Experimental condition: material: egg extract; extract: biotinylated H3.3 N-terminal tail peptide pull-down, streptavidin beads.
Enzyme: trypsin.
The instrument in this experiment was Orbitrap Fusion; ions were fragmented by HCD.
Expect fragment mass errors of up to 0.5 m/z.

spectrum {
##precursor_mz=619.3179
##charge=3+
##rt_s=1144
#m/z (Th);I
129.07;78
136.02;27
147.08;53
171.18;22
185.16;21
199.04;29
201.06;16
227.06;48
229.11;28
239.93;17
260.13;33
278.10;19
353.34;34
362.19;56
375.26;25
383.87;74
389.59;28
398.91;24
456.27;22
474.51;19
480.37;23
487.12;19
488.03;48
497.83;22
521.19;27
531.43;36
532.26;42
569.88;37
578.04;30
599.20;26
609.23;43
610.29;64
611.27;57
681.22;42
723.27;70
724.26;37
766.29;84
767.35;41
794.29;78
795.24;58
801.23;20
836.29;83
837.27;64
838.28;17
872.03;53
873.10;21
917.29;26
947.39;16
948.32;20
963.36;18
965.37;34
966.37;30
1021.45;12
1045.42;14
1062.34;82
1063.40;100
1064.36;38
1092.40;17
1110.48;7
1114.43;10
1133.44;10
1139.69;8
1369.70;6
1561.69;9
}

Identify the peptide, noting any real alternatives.
LGGRPQNAPEGYQNNLK
How sure: 99%

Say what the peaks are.
y1-H2O at 129.07; Y immonium at 136.02; y1 at 147.08; y2 at 260.13; b7++ at 362.19; y4 at 488.03; y9++ at 532.26; y5-NH3 at 599.20; b6 at 609.23; b7 at 723.27; b7 isotope at 724.26; b8 at 794.29; y7 at 836.29; y16++ at 872.03; y8-NH3 at 948.32; y8 at 965.37; y9 at 1062.34; y10 at 1133.44

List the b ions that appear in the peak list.
b6, b7 and b8.

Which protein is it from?
Cell division cycle protein 20 homolog (cdc20.L, A0A974HNY2), residues 146 to 162; it is shared, with other genes numbering 4.